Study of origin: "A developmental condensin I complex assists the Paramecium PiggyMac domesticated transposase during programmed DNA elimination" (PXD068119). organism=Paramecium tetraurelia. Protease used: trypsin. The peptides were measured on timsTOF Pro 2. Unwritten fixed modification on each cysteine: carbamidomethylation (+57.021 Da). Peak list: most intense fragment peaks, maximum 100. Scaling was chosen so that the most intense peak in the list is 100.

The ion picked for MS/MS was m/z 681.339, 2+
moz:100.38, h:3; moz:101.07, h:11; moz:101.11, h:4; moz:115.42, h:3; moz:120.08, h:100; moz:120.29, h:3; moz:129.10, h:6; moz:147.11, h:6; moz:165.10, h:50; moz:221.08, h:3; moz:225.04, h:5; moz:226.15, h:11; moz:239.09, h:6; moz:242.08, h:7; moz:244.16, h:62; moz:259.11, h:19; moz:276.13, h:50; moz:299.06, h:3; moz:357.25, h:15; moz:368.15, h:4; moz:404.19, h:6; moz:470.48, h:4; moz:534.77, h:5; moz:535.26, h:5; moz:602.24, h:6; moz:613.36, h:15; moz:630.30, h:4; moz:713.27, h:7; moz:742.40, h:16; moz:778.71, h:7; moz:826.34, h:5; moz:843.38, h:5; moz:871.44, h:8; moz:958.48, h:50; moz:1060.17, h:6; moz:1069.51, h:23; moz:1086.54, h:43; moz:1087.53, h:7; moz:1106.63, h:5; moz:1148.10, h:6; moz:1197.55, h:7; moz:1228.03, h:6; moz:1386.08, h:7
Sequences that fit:
- FQQSEEGQALPK, 0.99
Modifications: none
Calculated monoisotopic mass: 1360.6623 Da
Intensity explained: 74%
Cleavages seen: 8 of 11
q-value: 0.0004
Neutral mass: 1360.663 Da
Ion assignments: 101.07 is imm(Q) | 101.11 is imm(K) | 120.08 is imm(F) | 129.10 is y1-H2O | 147.11 is y1 | 226.15 is y2-H2O | 244.16 is y2 | 259.11 is b2-NH3 | 276.13 is b2 | 357.25 is y3 | 404.19 is b3 | 534.77 is y10-H2O(2+) | 535.26 is y10-NH3(2+) | 613.36 is y6 | 742.40 is y7 | 871.44 is y8 | 958.48 is y9 | 1069.51 is y10-NH3 | 1086.54 is y10 | 1197.55 is b11-H2O